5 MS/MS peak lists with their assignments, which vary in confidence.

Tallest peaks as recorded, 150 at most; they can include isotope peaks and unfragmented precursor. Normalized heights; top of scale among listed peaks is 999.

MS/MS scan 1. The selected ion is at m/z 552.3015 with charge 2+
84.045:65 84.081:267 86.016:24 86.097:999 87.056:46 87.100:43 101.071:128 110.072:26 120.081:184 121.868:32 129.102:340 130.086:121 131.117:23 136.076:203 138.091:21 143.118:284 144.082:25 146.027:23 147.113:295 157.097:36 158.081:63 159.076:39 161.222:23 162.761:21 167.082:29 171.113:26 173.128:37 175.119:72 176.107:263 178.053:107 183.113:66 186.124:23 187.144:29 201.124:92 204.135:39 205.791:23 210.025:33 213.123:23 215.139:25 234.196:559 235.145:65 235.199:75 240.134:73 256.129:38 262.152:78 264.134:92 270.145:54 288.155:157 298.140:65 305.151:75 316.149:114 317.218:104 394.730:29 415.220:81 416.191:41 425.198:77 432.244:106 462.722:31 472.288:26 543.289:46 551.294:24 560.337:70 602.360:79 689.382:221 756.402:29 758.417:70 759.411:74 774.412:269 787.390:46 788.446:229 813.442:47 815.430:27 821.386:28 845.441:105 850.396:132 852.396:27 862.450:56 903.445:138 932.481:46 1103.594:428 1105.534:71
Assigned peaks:
84.045  Imm-E-H2O
84.081  Imm-K-NH3
86.097  Imm-L/I
87.100  Imm-L/I 13C
129.102  y1-H2O
130.086  y1-NH3
147.113  y1
288.155  a3
298.140  b3-H2O
316.149  b3
317.218  y3
394.730  y7²⁺
415.220  b4
432.244  y4
543.289  prec-H2O²⁺
560.337  y5
689.382  y6
787.390  b7
788.446  y7
1103.594  prec
Proposed peptide: (fo)-SSIVEKDGLK, 40%; alternatively S(fo)SIVEKDGLK, 25%; alternatively SS(fo)IVEKDGLK, 25%
The peaks do not settle the modification site.

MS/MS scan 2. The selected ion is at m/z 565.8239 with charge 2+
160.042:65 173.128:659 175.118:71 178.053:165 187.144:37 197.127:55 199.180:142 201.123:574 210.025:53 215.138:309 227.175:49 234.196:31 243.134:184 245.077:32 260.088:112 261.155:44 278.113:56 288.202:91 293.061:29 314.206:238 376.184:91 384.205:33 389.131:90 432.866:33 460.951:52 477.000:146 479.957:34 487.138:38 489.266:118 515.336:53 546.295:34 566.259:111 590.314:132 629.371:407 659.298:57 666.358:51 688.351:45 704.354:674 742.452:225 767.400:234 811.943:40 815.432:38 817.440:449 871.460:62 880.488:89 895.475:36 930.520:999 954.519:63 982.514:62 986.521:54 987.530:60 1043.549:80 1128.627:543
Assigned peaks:
173.128  a2
187.144  internal-TI-CO
197.127  internal-TI-H2O
199.180  internal-LI-CO
201.123  b2
215.138  internal-TI
227.175  internal-LI
314.206  b3
376.184  y3
489.266  y4
590.314  y5
704.354  y6
817.440  y7
930.520  y8
Proposed peptide: TVLINTID(cam)GK, 25%; alternatively TVLINTLD(cam)GK, 25%; alternatively TVLINTIDGK(cam), 5%

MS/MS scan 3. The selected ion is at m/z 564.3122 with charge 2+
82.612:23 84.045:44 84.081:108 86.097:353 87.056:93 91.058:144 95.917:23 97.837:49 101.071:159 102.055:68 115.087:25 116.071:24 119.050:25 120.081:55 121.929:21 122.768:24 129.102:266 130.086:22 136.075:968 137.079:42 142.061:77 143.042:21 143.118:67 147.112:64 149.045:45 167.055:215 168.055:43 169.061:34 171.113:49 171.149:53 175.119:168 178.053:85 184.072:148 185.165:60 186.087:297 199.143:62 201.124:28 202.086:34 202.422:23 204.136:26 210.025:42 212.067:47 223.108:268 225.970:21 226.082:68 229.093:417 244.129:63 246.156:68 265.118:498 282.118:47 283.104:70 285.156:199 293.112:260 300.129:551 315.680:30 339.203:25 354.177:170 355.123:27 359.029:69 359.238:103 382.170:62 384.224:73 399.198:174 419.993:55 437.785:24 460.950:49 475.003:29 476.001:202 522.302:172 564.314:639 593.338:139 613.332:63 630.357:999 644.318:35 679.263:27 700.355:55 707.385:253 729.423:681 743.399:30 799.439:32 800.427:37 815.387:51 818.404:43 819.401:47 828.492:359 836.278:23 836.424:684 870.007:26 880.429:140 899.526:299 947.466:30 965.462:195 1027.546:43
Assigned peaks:
86.097  Imm-L/I
87.056  a1
175.119  y1
212.067  b2-NH3
229.093  b2
282.118  b3-H2O
283.104  b3-NH3
285.156  internal-NAV
300.129  b3
315.680  y6²⁺
382.170  b4-NH3
384.224  internal-NAVV
399.198  b4
564.314  prec²⁺
613.332  y6-NH3
630.357  y6
729.423  y7
828.492  y8
899.526  y9
Proposed peptide: (cam)-GNAVVPLTGSR, 50%

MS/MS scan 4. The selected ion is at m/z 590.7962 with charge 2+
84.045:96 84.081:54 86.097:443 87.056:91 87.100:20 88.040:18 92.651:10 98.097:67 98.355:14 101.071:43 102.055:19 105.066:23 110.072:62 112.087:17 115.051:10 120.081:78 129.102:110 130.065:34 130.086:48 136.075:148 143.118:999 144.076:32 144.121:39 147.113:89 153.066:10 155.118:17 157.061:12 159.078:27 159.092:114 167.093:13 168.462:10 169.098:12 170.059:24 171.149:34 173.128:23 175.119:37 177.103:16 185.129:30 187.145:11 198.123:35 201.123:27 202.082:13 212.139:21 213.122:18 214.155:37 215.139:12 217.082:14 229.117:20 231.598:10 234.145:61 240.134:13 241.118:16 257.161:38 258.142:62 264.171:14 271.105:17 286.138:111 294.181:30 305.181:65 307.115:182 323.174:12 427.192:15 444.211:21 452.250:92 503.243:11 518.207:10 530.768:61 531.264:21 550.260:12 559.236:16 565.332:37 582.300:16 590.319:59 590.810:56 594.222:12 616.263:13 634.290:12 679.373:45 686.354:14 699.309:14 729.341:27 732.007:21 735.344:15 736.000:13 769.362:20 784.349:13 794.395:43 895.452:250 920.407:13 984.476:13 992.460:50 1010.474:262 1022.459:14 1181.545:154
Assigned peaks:
84.081  Imm-K-NH3
86.097  Imm-L/I
87.056  Imm-N
87.100  Imm-L/I 13C
88.040  Imm-D
120.081  Imm-F
129.102  y1-H2O
130.086  y1-NH3
143.118  a1
144.121  a1 13C
147.113  y1
159.078  internal-AS
217.082  internal-DT
234.145  y2
258.142  a2
286.138  b2
305.181  y3
444.211  internal-TDNL
452.250  y4
565.332  y5
616.263  b5
679.373  y6
729.341  b6
794.395  y7
895.452  y8
992.460  y9-H2O
1010.474  y9
Proposed peptide: (cam)-LDTDNLFASK, 85%
Chemical formula: C51H81N13O19; Matched intensity: 61%; Order taken from the database: none

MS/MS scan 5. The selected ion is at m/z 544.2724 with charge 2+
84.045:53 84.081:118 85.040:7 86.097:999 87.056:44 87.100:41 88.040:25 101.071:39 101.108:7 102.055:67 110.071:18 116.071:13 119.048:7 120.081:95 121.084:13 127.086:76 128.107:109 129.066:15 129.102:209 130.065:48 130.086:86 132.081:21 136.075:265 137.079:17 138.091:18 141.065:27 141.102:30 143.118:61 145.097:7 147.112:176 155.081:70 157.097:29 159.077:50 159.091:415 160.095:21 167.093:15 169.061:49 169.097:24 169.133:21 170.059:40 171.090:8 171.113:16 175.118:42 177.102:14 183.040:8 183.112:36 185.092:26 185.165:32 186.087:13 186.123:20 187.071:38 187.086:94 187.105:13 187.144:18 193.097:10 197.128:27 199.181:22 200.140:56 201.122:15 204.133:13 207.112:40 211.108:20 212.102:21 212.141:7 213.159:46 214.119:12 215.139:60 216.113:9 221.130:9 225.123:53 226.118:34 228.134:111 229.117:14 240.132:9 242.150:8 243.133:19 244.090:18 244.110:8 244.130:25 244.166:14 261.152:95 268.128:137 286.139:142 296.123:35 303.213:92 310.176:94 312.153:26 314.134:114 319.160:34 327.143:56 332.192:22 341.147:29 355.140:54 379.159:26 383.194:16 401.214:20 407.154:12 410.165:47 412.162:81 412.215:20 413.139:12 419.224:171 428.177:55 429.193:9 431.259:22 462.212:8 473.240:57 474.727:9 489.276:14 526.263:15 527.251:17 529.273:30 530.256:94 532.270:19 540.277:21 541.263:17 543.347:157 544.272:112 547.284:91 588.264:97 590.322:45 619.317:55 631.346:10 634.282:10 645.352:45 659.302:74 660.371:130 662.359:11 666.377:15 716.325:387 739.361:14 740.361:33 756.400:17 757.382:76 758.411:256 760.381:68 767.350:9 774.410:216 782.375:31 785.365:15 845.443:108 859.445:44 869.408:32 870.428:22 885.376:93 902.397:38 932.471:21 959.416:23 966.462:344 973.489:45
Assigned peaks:
84.045  Imm-Q-NH3
84.081  Imm-K-NH3
86.097  Imm-L/I
87.056  Imm-N
87.100  Imm-L/I 13C
88.040  Imm-D
101.071  Imm-Q
101.108  Imm-K
129.102  y1-H2O
130.086  y1-NH3
147.112  y1
183.040  b2-H2O
244.130  y2-NH3
261.152  y2
286.139  a3
296.123  b3-H2O
314.134  b3
401.214  y4-H2O
410.165  b4-H2O
419.224  y4
428.177  b4
529.273  y5-H2O
530.256  y5-NH3
541.263  b5
544.272  prec²⁺
547.284  y5
660.371  y6
756.400  y7-H2O
757.382  y7-NH3
774.410  y7
Proposed peptide: (fo)-DGLNLQGTNK, 75%

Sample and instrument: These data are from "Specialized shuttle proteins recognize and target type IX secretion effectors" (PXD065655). Sample: Flavobacterium johnsoniae. Protein digestion was performed with trypsin. MS instrument: Q Exactive Plus. Where isotope peaks gave a fragment's charge, it was converted to its singly charged m/z.